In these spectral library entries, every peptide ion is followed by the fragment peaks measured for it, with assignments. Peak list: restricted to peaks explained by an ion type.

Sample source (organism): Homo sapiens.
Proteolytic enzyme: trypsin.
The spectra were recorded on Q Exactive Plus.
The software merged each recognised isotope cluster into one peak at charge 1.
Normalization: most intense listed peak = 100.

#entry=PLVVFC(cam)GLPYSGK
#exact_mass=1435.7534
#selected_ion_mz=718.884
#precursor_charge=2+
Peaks
120.0810[56.3] F immonium
129.1022[75.7] y1-H2O
136.0757[43.8] Y immonium
147.1123[10.2] y1
171.1134[15.5] int. GL
183.1495[45.6] a2
211.1446[100.0] b2
310.2135[53.8] b3
551.2833[28.8] y5
721.3866[17.0] y7
1028.4830[45.4] y9
1127.5389[46.8] y10
$$$$
Confidence: 99%

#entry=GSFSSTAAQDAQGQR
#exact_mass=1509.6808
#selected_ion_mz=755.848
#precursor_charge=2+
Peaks
120.0808[36.8] F immonium
175.1183[9.9] y1
274.1181[6.1] b3-H2O
559.2928[16.1] y5
620.2655[8.4] b7-H2O
674.3226[7.7] y6
747.3301[9.2] precursor-NH3²⁺
802.3748[36.7] y7
873.4142[100.0] y8
944.4438[41.7] y9
1045.4972[39.9] y10
1132.5244[13.2] y11
$$$$
Confidence: 99%